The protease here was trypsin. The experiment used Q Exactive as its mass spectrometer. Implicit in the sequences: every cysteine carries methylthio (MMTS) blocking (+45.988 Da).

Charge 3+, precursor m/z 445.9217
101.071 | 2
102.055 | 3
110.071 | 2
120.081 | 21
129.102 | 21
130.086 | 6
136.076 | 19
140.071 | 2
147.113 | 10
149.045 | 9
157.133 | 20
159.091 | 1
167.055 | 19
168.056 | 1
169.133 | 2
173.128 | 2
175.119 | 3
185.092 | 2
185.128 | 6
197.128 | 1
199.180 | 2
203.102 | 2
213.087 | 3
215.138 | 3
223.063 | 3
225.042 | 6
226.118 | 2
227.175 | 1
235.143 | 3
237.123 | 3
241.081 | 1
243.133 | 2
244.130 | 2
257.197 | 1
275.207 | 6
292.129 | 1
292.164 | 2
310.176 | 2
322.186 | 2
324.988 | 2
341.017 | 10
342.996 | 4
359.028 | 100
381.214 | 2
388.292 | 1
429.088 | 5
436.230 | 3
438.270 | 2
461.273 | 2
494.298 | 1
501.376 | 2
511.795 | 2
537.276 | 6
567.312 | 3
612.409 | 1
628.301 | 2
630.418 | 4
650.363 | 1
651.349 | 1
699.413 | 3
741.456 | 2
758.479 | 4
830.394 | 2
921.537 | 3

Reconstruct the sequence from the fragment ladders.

The neutral mass of the precursor (m/z 445.9217, 3+) is 1334.743 Da.

y series, read from the C-terminus, beginning at water plus a proton (19.018):
y1 147.113: +128.095 = K
y2 275.207: +128.094 = K
y3 388.292: +113.085 = L/I
y4 501.376: +113.084 = L/I
y5 630.418: +129.042 = E
y6 758.479: +128.061 = Q
y7 921.537: +163.058 = Y
Delta (MH+ - last y): 414.21 = an unassigned stretch

From these steps alone: {414.21}YQELLKK. Mass does not tell L from I, so L stands for either.

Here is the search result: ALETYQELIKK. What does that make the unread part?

Gap 414.21 -> ALET (414.211)
Calculated mass 1334.745 Da; observed 1334.743 Da.

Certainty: 0.99
Fragment annotation: 101.071 (Imm-Q) | 102.055 (Imm-E) | 129.102 (y1-H2O) | 130.086 (y1-NH3) | 136.076 (Imm-Y) | 147.113 (y1) | 157.133 (a2) | 185.128 (b2) | 257.197 (y2-H2O) | 275.207 (y2) | 388.292 (y3) | 461.273 (y7 2+) | 501.376 (y4) | 511.795 (y8 2+) | 567.312 (y9-H2O 2+) | 612.409 (y5-H2O) | 630.418 (y5) | 741.456 (y6-NH3) | 758.479 (y6) | 921.537 (y7)